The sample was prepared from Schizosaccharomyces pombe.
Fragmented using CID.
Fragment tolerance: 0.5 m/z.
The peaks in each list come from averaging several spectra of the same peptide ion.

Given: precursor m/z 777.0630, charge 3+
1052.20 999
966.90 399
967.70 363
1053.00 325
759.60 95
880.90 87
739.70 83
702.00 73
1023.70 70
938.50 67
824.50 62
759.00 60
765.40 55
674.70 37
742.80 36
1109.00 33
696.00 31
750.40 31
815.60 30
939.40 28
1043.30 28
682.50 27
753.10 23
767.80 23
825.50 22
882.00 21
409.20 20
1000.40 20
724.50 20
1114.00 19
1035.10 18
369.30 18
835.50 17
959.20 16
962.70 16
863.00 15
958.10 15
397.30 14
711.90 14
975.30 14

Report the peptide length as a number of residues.
Its length is 21 residues.

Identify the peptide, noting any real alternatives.
LLGLGDLEGLMEHVQSLDFDK (confidence 0.99)

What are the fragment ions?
{"409.20": "y3", "674.70": "y11^2", "759.60": "y13^2", "824.50": "y14^2", "880.90": "y15^2", "938.50": "y16^2", "966.90": "y17^2", "1023.70": "y18^2", "1052.20": "y19^2", "397.30": "b4", "682.50": "b7", "739.70": "b14^2 or y20^3"}

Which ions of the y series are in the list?
y3, y11, y13, y14, y15, y16, y17, y18 and y19.